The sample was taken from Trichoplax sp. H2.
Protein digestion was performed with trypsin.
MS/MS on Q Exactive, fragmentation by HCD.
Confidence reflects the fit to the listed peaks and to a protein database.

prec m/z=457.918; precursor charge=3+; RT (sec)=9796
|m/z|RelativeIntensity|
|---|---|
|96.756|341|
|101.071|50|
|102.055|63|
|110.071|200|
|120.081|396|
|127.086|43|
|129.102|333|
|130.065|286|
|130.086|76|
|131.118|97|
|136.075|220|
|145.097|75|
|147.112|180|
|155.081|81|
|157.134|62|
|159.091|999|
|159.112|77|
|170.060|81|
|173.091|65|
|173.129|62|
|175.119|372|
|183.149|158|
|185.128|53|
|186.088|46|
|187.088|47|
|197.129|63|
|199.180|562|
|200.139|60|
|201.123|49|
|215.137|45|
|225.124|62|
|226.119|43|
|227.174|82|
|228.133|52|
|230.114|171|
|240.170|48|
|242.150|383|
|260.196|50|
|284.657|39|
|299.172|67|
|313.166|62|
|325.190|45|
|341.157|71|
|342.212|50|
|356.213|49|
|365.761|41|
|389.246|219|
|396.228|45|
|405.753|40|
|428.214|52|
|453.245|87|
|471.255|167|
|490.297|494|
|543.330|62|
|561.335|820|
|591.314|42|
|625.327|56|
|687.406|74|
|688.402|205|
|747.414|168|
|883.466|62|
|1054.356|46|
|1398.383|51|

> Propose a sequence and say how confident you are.
IQTQPGWATTLR
Confidence: 99%

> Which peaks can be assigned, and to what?
* 101.07 = imm Q
* 127.09 = internal-PG-CO
* 145.10 = internal-AT-CO
* 155.08 = internal-PG
* 159.09 = imm W
* 173.09 = internal-AT
* 175.12 = y1
* 197.13 = internal-TL-H2O
* 215.14 = internal-TL
* 225.12 = b2-NH3
* 226.12 = internal-QP
* 230.11 = internal-QT
* 242.15 = b2
* 325.19 = b3-H2O
* 389.25 = y3
* 453.25 = b4-H2O
* 471.26 = b4
* 490.30 = y4
* 561.34 = y5
* 625.33 = b6
* 747.41 = y6

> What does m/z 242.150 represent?
The peak at m/z 242.150 is the ion b2, which here means the first 2 residues (IQ), charge 1+.

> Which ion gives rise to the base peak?
The ion imm W gives the peak at m/z 159.091; it corresponds to the immonium ion of tryptophan.

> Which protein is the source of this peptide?
Phosphate carrier protein, mitochondrial (TRIADDRAFT_63189, B3RI93, Trichoplax adhaerens), residues 153 to 164.

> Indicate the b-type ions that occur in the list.
b2, b4 and b6.